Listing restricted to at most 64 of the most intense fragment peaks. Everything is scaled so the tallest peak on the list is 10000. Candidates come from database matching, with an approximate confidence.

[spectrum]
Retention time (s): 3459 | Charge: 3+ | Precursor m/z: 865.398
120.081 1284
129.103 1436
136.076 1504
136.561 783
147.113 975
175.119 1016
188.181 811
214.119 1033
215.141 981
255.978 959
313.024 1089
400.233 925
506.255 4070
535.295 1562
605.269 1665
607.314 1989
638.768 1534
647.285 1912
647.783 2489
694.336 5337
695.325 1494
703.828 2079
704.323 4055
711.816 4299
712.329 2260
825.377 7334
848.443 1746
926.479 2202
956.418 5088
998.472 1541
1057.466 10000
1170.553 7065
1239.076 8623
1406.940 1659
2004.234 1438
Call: QQHDLMETVNNLLTMMSTSNSAK selected as M+1
Chance of being right: 40%
Next best: QQHDLMETVN[+0.9840]NLLTMMSTSNSAK, 15%; QQ[+0.9840]HDLMETVNNLLTMMSTSNSAK, 15%; QQHDLMETVNN[+0.9840]LLTMMSTSNSAK, 10%; something unlisted, 20%
Source protein: Angiopoietin-2 (ANGPT2, O15123); Protein's organism: Homo sapiens; Precursor neutral mass: 2593.172 Da (M+1 peak)
Labelled peaks (best match): 129.103 [y1-H2O]; 147.113 [y1]; 214.119 [internal VN]; 215.141 [internal LT]; 506.255 [y5]; 605.269 [b5-NH3]; 647.285 [b11-NH3²⁺]; 647.783 [b11-NH3²⁺ isotope]; 694.336 [y7]; 703.828 [b12-NH3²⁺]; 712.329 [b12²⁺]; 825.377 [y8]; 956.418 [y9]; 1057.466 [y10]; 1170.553 [y11]

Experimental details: The sample originates from Homo sapiens. The digesting enzyme was trypsin. Fragmentation type: HCD.